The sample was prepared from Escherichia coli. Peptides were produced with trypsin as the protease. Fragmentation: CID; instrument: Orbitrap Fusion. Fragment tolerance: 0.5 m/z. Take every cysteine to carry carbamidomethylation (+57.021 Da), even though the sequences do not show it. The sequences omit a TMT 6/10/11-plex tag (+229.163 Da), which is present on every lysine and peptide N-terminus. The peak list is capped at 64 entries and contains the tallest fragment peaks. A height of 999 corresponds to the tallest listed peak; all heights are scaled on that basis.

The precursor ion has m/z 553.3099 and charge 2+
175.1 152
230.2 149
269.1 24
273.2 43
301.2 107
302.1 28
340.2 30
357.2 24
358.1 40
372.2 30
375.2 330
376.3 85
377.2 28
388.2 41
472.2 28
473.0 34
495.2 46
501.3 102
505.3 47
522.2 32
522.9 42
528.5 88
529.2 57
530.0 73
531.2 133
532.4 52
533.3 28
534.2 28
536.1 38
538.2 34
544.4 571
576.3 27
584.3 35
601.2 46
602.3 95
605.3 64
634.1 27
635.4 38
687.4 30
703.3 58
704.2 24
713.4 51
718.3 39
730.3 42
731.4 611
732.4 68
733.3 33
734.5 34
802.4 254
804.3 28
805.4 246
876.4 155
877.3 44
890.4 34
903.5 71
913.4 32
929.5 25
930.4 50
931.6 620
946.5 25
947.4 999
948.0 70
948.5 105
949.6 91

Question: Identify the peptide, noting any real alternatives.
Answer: ASLTEAER (confidence 0.99)

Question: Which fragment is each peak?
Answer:
y1	175.1
a1	273.2
b1	301.2
y3-H2O	357.2
y3	375.2
y3 isotope	376.3
b2	388.2
b3	501.3
precursor-H2O^2	544.4
b4-H2O	584.3
b4	602.3
y5	605.3
b5-H2O	713.4
y6	718.3
b5	731.4
b5 isotope	732.4
b6	802.4
y7	805.4
a7	903.5
b7-H2O	913.4
b7	931.6

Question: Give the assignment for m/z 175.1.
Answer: The ion at m/z 175.1 is y1, corresponding to the last residue (R), charge 1+.

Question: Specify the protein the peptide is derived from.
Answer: Stringent starvation protein A (sspA, P0ACA5), residues 198 to 205.